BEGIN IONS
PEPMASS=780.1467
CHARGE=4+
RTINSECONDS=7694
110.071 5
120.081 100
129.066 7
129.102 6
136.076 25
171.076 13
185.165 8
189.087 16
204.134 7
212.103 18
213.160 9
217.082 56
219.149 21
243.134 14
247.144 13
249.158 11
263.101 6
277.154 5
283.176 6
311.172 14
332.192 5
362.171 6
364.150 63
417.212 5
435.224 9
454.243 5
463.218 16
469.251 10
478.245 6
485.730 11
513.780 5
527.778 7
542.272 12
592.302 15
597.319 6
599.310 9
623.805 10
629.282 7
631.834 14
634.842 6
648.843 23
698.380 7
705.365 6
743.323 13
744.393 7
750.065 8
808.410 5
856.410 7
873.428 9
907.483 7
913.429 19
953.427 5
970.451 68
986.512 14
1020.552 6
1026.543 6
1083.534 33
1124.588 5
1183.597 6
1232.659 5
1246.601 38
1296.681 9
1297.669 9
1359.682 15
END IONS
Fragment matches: y2 204.134, y3 332.192, y4 469.251, y5 629.282, y6 743.323, y7 856.410, y8 913.429, y9 970.451, y9^2+ 485.730, y10 1083.534, y10^2+ 542.272, y11 1246.601, y11^2+ 623.805, y12 1359.682, b2 217.082, b3 364.150, b4 463.218, y1-18 129.102, y9-17 953.427, a2 189.087, a4 435.224, internal VL-28 185.165, internal PN 212.103, internal VL 213.160, internal FV-28 219.149, internal LE 243.134, internal FV 247.144, internal IY-28 249.158, internal DF 263.101, internal IY 277.154, internal PNV 311.172, internal DFV 362.171, internal PRPVM(ox) 597.319, imm. H 110.071, imm. F 120.081, imm. Y 136.076
Shortlist:
1. TDFVLEFPRPVM(ox)PNVIYIGGINC(cam)HQGK [55%]
2. TDFVLEFP(ox)RPVMPNVIYIGGINC(cam)HQGK [15%]
3. TDFVLEFPRP(ox)VMPNVIYIGGINC(cam)HQGK [15%]
4. TDFVLEFPRPVMP(ox)NVIYIGGINC(cam)HQGK [15%]
Measured neutral mass: 3116.558 Da

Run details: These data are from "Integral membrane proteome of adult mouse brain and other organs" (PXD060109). Source organism: Mus musculus. Recorded for this sample: genotype: wild type; material: kidney; extract: integral membrane fraction (carbonate-extracted); time: adult. The digesting enzyme was trypsin.